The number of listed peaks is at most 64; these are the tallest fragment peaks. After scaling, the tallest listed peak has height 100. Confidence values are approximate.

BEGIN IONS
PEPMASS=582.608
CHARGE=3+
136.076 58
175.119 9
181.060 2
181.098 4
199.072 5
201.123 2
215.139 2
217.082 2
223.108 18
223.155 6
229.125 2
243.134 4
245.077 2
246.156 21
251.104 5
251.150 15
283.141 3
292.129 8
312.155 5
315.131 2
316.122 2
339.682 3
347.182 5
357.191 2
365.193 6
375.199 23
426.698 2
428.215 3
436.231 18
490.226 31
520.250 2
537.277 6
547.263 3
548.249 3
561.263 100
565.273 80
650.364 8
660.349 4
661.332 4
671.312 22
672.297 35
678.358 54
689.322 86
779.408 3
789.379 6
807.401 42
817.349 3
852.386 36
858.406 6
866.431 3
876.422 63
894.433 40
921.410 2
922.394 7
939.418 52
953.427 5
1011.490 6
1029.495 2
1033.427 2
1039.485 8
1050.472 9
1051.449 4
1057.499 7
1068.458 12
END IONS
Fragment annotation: 175.119: y1, 246.156: y2, 375.199: y3, 490.226: y4, 561.263: y5, 689.322: y6, 852.386: y7, 426.698: y7++, 939.418: y8, 1068.458: y9, 251.150: b2, 365.193: b3, 436.231: b4, 565.273: b5, 283.141: b5++, 678.358: b6, 339.682: b6++, 807.401: b7, 894.433: b8, 1057.499: b9, 357.191: y3-H2O, 671.312: y6-H2O, 672.297: y6-NH3, 921.410: y8-H2O, 922.394: y8-NH3, 347.182: b3-H2O, 547.263: b5-H2O, 548.249: b5-NH3, 660.349: b6-H2O, 661.332: b6-NH3, 876.422: b8-H2O, 1039.485: b9-H2O, 520.250: b9-H2O++, 223.155: a2, 537.277: a5, 650.364: a6, 779.408: a7, 1029.495: a9, 199.072: ES-H2O internal, 215.139: EL-CO internal, 217.082: ES internal, 223.108: SY-CO internal, 243.134: EL internal, 245.077: DE internal, 251.104: SY internal, 292.129: YQ internal, 315.131: NAE internal, 428.215: LNAE internal, 136.076: imm Y
Match: HLNAELESYQADEAR [almost certain]
Monoisotopic mass: 1744.8016 Da; Bond coverage: 13 of 14; Protein: Protein Spindly (LOC113495390, A0A7E5VNI9); Position in protein: 64-78; Organism: Trichoplusia ni; Stretches of unproven order: H1-L2

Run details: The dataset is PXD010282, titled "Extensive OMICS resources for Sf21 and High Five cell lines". The study covers Spodoptera frugiperda and Trichoplusia ni. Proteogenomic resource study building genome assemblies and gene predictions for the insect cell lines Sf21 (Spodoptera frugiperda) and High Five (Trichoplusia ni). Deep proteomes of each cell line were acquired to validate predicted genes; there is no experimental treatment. Sample details: strain: High Five; material: cells; extract: tryptic peptides, high pH reversed-phase prefractionated; method: MaxQuant Andromeda peak list, HCD FTMS. The digestion used trypsin. Fragment peaks have been charge-reduced to 1+ wherever their charge could be determined.